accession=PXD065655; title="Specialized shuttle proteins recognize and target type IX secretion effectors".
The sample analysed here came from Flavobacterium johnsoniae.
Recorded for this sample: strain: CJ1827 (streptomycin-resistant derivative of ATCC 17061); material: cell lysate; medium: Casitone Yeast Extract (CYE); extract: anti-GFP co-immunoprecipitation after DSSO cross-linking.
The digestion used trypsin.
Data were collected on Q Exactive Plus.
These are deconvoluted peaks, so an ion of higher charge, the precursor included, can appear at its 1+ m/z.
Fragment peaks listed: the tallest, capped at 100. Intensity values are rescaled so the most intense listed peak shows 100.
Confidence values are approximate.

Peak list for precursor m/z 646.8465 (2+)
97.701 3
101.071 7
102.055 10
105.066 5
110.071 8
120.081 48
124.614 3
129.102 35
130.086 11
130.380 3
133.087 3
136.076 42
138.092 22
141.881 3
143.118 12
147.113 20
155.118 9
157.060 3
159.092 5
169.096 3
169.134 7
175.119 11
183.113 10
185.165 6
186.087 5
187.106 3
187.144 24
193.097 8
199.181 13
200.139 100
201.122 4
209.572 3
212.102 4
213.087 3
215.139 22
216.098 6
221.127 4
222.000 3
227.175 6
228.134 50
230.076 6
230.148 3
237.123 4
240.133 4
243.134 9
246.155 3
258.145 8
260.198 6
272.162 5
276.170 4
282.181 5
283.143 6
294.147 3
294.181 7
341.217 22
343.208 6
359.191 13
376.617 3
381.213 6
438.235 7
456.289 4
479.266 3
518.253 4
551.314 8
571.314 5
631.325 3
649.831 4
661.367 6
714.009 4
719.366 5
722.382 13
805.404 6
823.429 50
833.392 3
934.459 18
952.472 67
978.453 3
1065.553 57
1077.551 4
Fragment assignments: 147.113 = y1+ | 294.181 = y2+ | 381.213 = y3+ | 438.235 = y4+ | 551.314 = y5+ | 722.382 = y7+ | 823.429 = y8+ | 952.472 = y9+ | 1065.553 = y10+ | 228.134 = b2+ | 341.217 = b3+ | 129.102 = y1-H2O+ | 130.086 = y1-NH3+ | 276.170 = y2-H2O+ | 934.459 = y9-H2O+ | 200.139 = a2+ | 199.181 = int LI-CO | 215.139 = int IE-CO | 227.175 = int LI | 240.133 = int LGS-H2O | 243.134 = int IE | 258.145 = int LGS | 102.055 = imm(E) | 120.081 = imm(F)
Candidate: NLIETGNLGSFK (prob. 99%)
Modified residues: none | Calculated monoisotopic mass: 1291.6772 Da | Mass error: +1.0 ppm | Bond coverage: 9 of 11 | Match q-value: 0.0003 | Residues the ladder does not order: N1-L2, G6-N7